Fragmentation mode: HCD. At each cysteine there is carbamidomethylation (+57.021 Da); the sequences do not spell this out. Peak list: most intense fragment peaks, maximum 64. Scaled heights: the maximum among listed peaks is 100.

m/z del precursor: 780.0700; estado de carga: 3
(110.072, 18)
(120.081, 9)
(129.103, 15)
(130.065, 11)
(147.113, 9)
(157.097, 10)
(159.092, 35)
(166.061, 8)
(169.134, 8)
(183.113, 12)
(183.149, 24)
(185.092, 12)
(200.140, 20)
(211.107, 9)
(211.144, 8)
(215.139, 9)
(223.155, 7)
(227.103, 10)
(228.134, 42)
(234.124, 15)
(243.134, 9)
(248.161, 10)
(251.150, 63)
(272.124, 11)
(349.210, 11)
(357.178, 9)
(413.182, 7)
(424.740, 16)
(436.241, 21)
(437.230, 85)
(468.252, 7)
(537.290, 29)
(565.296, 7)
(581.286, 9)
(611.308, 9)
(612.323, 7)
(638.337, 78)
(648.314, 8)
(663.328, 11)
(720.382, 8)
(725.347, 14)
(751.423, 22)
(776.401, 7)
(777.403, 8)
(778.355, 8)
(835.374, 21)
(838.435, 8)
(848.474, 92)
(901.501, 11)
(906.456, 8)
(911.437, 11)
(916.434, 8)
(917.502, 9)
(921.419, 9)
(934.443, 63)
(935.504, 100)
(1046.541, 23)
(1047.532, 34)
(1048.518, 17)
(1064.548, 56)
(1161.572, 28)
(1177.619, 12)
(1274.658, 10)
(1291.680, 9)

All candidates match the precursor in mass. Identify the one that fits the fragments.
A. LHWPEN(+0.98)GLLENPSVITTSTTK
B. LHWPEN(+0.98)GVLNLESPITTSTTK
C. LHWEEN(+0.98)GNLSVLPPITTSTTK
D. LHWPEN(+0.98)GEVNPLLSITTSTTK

The answer is B.

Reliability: 0.99
Explained peaks:
147.113 y1
248.161 y2
349.210 y3
436.241 y4
537.290 y5
638.337 y6
751.423 y7
848.474 y8
424.740 y8 2+
935.504 y9
468.252 y9 2+
1064.548 y10
1291.680 y12
838.435 y16 2+
251.150 b2
437.230 b3
663.328 b5
778.355 b6
835.374 b7
934.443 b8
1047.532 b9
1161.572 b10
581.286 b10 2+
1274.658 b11
129.103 y1-H2O
917.502 y9-H2O
1046.541 y10-H2O
916.434 b8-H2O
223.155 a2
157.097 int. GV
183.149 int. PI-CO
185.092 int. SP
200.140 int. LN-CO
211.144 int. PI
215.139 int. IT
227.103 int. PE
228.134 int. LN
243.134 int. LE
272.124 int. N(+0.98)GV
357.178 int. NLE
413.182 int. WPE
611.308 int. PEN(+0.98)GVL
110.072 imm. H
159.092 imm. W